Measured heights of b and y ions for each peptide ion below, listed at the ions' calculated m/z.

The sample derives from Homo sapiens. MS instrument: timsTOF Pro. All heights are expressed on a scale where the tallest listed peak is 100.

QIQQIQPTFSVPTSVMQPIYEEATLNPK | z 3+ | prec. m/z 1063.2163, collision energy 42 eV
358.2085, 100 = y3+
370.2085, 62 = b3+
471.2926, 59 = y4+
498.2671, 84 = b4+
611.3511, 44 = b5+
637.8350, 75 = y11++
701.8643, 100 = y12++
739.4097, 22 = b6+
901.4625, 47 = y8+
937.5101, 67 = b8+
959.4850, 82 = y17++
1064.5259, 75 = y9+
1171.6106, 22 = b10+
1176.5933, 41 = y21++
1270.6790, 59 = b11+
1274.6627, 38 = y11+
1367.7318, 8 = b12+
1402.7213, 45 = y12+
1530.2915, 8 = y27++

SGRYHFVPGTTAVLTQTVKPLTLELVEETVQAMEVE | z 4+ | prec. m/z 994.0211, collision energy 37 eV
247.1288, 56 = y2+
376.1714, 75 = y3+
424.2141, 92 = b7++
507.2119, 10 = y4+
551.7751, 60 = b10++
578.2490, 35 = y5+
601.2841, 50 = b5+
637.8174, 91 = b12++
687.3517, 84 = b13++
706.3076, 57 = y6+
743.8937, 96 = b14++
805.3760, 51 = y7+
847.4210, 19 = b7+
858.4468, 15 = b16++
1022.5524, 57 = b19++
1035.4663, 35 = y9+
1071.0787, 53 = b20++
1079.0717, 41 = y19++
1127.6207, 63 = b21++
1164.5089, 33 = y10+
1234.6866, 100 = b23++
1263.5773, 74 = y11+
1299.2079, 54 = b24++
1300.6906, 36 = y23++
1355.7500, 67 = b25++
1373.6960, 39 = b13+

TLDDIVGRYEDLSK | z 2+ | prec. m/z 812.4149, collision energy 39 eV
330.1660, 82 = b3+
347.2289, 100 = y3+
445.1929, 69 = b4+
558.2770, 70 = b5+
591.2985, 61 = y5+
870.4680, 52 = b8+
967.4843, 47 = y8+
1179.6368, 49 = y10+
1277.6008, 40 = b11+
1390.6849, 34 = b12+
1409.6907, 76 = y12+

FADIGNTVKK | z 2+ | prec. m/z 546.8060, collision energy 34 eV
334.1397, 70 = b3+
589.3668, 67 = y5+
646.3882, 84 = y6+
759.4723, 61 = y7+
874.4993, 100 = y8+
945.5364, 56 = y9+

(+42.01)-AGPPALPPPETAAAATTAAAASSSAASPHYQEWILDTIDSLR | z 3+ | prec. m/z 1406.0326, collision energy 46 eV
365.1819, 24 = b4+
436.2191, 71 = b5+
549.3031, 100 = b6+
646.3559, 24 = b7+
986.9918, 24 = y16++
1058.0289, 3 = y18++

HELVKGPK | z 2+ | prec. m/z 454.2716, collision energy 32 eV
244.1656, 44 = y2+
301.1870, 100 = y3+
429.2820, 69 = y4+
479.2613, 47 = b4+
664.3777, 52 = b6+

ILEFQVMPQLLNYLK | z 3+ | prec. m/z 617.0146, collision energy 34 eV
227.1754, 33 = b2+
356.2180, 100 = b3+
537.3031, 38 = y4+
631.3450, 55 = b5+
650.3872, 28 = y5+
730.4134, 29 = b6+
763.4713, 49 = y6+
861.4539, 57 = b7+
891.5298, 27 = y7+
988.5826, 51 = y8+
1086.5652, 29 = b9+
1589.8396, 5 = b13+

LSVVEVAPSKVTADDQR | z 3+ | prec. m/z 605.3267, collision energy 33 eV
303.1775, 100 = y2+
399.2602, 92 = b4+
510.2595, 63 = y9++
533.2314, 63 = y4+
558.7858, 90 = y10++
594.3044, 54 = y11++
604.2686, 57 = y5+
643.8386, 63 = y12++
705.3162, 43 = y6+
708.3599, 52 = y13++
757.8941, 63 = y14++
795.4611, 48 = b8+
804.3846, 41 = y7+
850.9443, 40 = y16++
932.4796, 32 = y8+
1019.5116, 32 = y9+
1116.5643, 31 = y10+